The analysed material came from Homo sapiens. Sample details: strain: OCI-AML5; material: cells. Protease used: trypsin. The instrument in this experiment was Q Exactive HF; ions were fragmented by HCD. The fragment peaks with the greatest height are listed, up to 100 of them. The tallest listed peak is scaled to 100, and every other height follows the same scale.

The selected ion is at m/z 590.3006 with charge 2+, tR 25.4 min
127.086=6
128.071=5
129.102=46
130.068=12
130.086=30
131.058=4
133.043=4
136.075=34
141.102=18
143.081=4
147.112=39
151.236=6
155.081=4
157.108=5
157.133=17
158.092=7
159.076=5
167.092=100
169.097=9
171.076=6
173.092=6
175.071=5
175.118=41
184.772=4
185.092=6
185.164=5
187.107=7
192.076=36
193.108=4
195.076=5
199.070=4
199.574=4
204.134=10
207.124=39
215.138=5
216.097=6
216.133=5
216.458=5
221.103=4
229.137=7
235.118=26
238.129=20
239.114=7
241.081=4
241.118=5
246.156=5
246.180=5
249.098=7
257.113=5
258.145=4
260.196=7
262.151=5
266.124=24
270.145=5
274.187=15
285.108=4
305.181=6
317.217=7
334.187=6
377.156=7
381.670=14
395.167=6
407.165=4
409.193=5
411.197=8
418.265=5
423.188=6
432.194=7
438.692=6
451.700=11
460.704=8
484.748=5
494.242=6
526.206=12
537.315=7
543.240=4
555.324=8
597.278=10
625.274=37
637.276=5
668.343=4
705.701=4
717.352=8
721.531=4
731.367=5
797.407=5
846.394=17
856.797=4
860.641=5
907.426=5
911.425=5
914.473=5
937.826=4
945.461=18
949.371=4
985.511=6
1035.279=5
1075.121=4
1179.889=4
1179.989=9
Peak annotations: 147.11 y1 | 260.20 y2 | 317.22 y3 | 418.27 y4 | 555.32 y5 | 914.47 y8 | 985.51 y9 | 266.12 b2 | 395.17 b3 | 526.21 b4 | 625.27 b5 | 381.67 b6++ | 432.19 b7++ | 460.70 b8++ | 129.10 y1-H2O | 130.09 y1-NH3 | 537.32 y5-H2O | 484.75 y9-NH3++ | 377.16 b3-H2O | 423.19 b7-H2O++ | 451.70 b8-H2O++ | 167.09 a1 | 238.13 a2 | 597.28 a5
Proposed peptide: (+57.02)-HAEMVHTGLK
Reliability: toss-up, 50%
Alternatives: H(+57.02)AEMVHTGLK [long shot, 35%]
Protein: Adenylyl cyclase-associated protein 1 (CAP1, Q01518)
Species: Homo sapiens
Precursor neutral mass: 1178.587 Da